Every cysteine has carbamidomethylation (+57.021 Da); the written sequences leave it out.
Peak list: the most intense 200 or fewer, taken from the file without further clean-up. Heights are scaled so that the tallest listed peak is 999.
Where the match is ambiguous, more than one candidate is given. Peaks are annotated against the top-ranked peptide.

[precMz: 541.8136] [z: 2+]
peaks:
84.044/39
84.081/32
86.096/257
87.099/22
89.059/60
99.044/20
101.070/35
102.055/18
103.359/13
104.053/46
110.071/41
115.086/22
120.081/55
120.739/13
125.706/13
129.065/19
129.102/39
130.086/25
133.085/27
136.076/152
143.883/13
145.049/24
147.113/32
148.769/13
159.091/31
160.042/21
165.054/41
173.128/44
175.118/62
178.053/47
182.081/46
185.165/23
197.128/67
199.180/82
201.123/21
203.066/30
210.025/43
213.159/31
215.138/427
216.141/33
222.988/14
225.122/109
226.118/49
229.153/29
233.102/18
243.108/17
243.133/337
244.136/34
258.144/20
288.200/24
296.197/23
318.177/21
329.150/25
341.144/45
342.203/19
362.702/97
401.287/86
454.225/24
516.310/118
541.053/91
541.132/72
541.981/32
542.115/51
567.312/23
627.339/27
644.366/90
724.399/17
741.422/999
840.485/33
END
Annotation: y1 175.118, y2 288.200, y3 401.287, y4 516.310, y5 644.366, y6 741.422, y7 840.485, b2 243.133, b3 342.203, b5 567.312, y5-NH3 627.339, y6-NH3 724.399, y6-NH3++ 362.702, b2-H2O 225.122, a1 102.055, a2 215.138, internal-LV-CO 185.165, internal-VP 197.128, internal-LV 213.159, internal-PQ 226.118, internal-PQD 341.144, internal-PQDL 454.225, E-H2O immonium 84.044, L/I immonium 86.096, Q immonium 101.070, L/I immonium isotope 87.099, a2 isotope 216.141, b2 isotope 244.136
Candidate peptides:
* ELVPQDLIR | very high, 99%
PTMs: none
Molecular formula: C48H83N13O15
Calculated mass: 1081.6132 Da
Cleavages seen: 7 of 8
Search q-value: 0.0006
Organism: Mus musculus
Neutral mass: 1081.613 Da
Residues whose order the peaks leave open: E1-L2

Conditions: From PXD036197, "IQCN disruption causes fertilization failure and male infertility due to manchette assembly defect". The sample derives from Mus musculus. The sample: strain: C57BL/6J; material: testis; time: 8 weeks of age; extract: calmodulin immunoprecipitation eluate. The digestion used trypsin. Instrument used: Q Exactive HF. Charge deconvolution was applied to those fragments whose charge was readable.